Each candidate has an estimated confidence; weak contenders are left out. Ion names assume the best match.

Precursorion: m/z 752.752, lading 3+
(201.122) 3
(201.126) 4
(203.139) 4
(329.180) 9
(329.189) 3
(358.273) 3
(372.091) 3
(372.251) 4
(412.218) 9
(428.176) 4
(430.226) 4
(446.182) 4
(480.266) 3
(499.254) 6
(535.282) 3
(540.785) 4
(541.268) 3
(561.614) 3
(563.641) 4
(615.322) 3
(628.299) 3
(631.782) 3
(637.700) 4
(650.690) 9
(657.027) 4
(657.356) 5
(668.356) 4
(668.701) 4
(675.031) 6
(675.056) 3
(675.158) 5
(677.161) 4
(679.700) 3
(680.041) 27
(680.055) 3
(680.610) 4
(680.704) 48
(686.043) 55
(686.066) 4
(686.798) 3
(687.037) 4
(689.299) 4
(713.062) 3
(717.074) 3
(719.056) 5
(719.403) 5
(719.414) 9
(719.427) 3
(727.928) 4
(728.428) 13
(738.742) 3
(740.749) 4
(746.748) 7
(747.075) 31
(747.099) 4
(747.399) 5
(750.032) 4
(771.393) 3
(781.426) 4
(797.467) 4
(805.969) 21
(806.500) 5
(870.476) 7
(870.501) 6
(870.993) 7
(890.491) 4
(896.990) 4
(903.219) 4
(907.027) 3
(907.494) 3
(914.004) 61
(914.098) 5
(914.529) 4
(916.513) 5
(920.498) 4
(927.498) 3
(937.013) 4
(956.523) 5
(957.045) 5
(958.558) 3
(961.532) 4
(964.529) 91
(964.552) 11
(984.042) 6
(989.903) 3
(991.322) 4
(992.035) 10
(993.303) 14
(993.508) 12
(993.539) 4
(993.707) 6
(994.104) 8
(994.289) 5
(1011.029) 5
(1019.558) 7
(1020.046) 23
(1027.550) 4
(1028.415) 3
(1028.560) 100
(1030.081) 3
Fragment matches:
y2	203.139
y9	958.558
y14++	727.928
y16++	805.969
y17++	870.501
y18++	914.004
y19++	964.529
y20++	1028.560
y20+++	686.043
b2	201.122
b3	329.180
b4	430.226
b19++	992.035
b20++	1027.550
y14-NH3++	719.414
y16-NH3++	797.467
y20-H2O++	1019.558
y20-NH3++	1020.046
b4-H2O	412.218
b5-H2O	499.254
b6-H2O	628.299
prec-H2O+++	746.748
prec-NH3+++	747.075
Candidates:
#1 TVQTSEGVRPTAASEARLKALA - 90%
PTMs: none; Elemental formula: C95H166N30O33; Calculated mass: 2255.2234 Da; Intensity explained: 53%; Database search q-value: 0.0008; Observed mass: 2255.234 Da

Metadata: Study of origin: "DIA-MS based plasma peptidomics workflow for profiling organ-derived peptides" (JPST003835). Sample species: Mus musculus. Sample conditions: material: kidney; extract: endogenous peptide extract. No enzymatic digestion preceded the measurement of these peptides. Which instrument? timsTOF HT.